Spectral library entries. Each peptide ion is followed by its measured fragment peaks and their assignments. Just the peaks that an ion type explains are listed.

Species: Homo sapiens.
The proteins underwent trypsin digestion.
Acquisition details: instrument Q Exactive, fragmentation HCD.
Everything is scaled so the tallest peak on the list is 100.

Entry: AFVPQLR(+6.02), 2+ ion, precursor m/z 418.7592
[101.071,3][imm Q] [120.081,60][imm F] [181.139,12][y1] [191.118,57][a2] [219.113,53][b2]
[226.119,9][int(PQ)] [260.172,19][y4^2] [339.204,3][int(PQL)] [422.281,5][y3] [502.305,7][y4-17]
[519.335,100][y4] [618.404,30][y5]
Reliability: highly likely

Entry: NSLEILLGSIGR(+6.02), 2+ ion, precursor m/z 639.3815
[102.056,22][imm E] [174.088,20][a2] [181.139,25][y1] [202.083,37][b2] [287.172,17][a3]
[297.156,27][b3-18] [315.167,49][b3] [427.181,17][b4-17] [438.279,14][y4] [444.210,38][b4]
[495.300,100][y5] [608.385,88][y6] [721.469,98][y7] [834.551,79][y8] [963.593,87][y9]
Reliability: almost certain

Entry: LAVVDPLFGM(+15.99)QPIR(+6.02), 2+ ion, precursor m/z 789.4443
[120.081,18][imm F] [143.118,5][int(AV-28)] [157.134,21][a2] [171.113,10][int(AV)] [171.149,15][int(VV-28)]
[181.139,9][y1] [183.150,16][int(PL-28)] [185.129,100][b2] [199.144,8][int(VV)] [211.144,10][int(PL)]
[270.182,5][int(AVV)] [284.197,69][b3] [314.172,23][int(VVD)] [326.172,9][int(DPL)] [355.271,7][a4]
[358.210,4][int(PLF)] [383.264,5][b4] [385.208,5][int(AVVD)] [391.276,8][y3] [498.295,7][b5]
[519.334,4][y4] [540.802,29][y9^2] [659.392,10][y6-64] [666.370,4][y5] [723.391,25][y6]
[806.459,14][y7-64] [870.461,32][y7] [983.546,8][y8] [1016.599,82][y9-64] [1080.598,92][y9]
[1131.626,30][y10-64] [1195.627,37][y10] [1230.699,12][y11-64] [1294.694,19][y11]
Reliability: almost certain